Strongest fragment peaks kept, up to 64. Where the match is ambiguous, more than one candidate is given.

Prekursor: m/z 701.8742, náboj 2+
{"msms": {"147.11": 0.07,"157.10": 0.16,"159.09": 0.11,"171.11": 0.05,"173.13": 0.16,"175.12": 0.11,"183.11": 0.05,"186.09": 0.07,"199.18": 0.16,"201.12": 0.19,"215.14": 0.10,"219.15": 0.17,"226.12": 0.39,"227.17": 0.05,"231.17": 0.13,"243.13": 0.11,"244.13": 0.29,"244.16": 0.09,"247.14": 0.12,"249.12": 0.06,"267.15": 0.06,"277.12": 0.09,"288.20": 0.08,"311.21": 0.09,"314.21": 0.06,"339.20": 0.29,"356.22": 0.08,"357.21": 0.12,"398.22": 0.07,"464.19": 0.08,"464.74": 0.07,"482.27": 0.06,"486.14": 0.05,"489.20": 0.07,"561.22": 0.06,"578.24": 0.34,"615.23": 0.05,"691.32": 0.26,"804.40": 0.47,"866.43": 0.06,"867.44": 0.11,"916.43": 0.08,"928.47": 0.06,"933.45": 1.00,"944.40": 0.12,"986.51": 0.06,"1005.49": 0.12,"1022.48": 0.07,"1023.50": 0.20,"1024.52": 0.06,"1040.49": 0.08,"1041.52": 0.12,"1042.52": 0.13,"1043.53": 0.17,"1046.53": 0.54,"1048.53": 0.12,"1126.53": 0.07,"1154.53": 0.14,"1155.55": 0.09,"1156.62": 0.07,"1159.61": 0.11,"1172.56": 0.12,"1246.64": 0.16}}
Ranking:
- GVSLIELINC[+57.0215]ER, 99%
Mods: carbamidomethylation on C10
Chemical formula: C59H103N17O20S
Calculated monoisotopic mass: 1401.7286 Da
Explained intensity: 60%
Neutral mass: 1401.734 Da
Order not shown by the fragments: G1-V2, C10-E11
Fragment ions:
175.12 → y1
464.19 → y3
578.24 → y4
691.32 → y5
804.40 → y6
933.45 → y7
1046.53 → y8
1159.61 → y9
1246.64 → y10
157.10 → b2
244.13 → b3
357.21 → b4
916.43 → y7-NH3
226.12 → b3-H2O
339.20 → b4-H2O
173.13 → int. SL-CO
183.11 → int. SL-H2O
199.18 → int. LI-CO
201.12 → int. SL
215.14 → int. IE-CO
227.17 → int. LI
243.13 → int. IE
314.21 → int. SLI
356.22 → int. LIE

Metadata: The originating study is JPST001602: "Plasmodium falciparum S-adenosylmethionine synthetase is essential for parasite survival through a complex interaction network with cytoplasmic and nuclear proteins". Digestion protease: trypsin. The method of fragmentation was HCD.